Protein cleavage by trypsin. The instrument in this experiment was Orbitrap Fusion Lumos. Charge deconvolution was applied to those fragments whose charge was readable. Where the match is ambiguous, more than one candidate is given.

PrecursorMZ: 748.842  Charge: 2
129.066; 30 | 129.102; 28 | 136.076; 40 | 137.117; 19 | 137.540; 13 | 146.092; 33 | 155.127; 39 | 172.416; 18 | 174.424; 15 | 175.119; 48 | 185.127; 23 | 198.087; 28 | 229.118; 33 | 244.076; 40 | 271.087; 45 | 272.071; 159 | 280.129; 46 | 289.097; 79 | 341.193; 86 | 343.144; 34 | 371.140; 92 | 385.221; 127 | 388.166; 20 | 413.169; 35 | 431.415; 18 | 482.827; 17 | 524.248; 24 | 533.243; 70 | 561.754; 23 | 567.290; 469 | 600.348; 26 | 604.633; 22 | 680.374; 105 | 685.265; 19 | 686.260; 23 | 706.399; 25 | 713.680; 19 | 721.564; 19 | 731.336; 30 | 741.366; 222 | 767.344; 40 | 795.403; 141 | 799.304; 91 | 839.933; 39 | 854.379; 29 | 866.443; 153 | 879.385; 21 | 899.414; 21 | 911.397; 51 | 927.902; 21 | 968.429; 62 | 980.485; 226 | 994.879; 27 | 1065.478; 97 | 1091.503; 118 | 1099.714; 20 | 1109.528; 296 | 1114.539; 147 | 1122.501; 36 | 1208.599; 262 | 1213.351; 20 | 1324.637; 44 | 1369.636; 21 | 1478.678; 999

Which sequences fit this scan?
QC(+57.02)VENADLPEGEK(+8.01) (0.99)

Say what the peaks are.
y5 = 567.290; y10 = 1109.528; y11 = 1208.599; y9 = 980.485; b2-NH3 = 272.071; y8 = 866.443; y7 = 795.403; y10-H2O = 1091.503; y6 = 680.374; b3-NH3 = 371.140; b7-H2O = 799.304; y3 = 341.193; b2 = 289.097; b2-H2O = 271.087; y1 = 155.127; int(PEGE) = 413.169; int(VE) = 229.118; b3 = 388.166; y1-H2O = 137.117; b6-NH3 = 685.265

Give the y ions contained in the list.
y1, y3, y5, y6, y7, y8, y9, y10 and y11.